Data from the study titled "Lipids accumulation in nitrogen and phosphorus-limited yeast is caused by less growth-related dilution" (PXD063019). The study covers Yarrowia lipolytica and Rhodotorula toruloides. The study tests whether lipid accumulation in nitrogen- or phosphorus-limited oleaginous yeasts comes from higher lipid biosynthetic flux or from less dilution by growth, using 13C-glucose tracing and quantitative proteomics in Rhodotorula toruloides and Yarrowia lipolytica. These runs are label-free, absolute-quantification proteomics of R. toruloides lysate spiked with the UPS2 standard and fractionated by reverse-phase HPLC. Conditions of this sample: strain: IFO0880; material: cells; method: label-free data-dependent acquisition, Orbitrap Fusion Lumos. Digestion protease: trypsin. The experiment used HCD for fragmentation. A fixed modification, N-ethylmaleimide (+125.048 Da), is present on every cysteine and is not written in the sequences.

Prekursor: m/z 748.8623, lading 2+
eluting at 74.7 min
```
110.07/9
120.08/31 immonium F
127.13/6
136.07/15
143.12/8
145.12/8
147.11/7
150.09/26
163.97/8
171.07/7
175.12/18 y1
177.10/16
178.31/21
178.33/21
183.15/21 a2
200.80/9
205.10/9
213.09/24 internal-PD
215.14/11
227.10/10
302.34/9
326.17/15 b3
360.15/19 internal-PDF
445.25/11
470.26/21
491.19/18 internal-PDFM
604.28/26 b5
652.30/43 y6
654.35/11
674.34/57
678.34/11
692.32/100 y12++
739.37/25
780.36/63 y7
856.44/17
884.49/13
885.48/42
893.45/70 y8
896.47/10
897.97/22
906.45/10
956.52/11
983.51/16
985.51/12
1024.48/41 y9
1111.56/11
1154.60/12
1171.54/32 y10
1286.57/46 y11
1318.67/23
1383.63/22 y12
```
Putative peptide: IPDFMLQGGDFTR (confidence 99%)
Formula: C67H101N17O20S
Calculated monoisotopic mass: 1495.7129 Da
Bonds covered: 8 of 12
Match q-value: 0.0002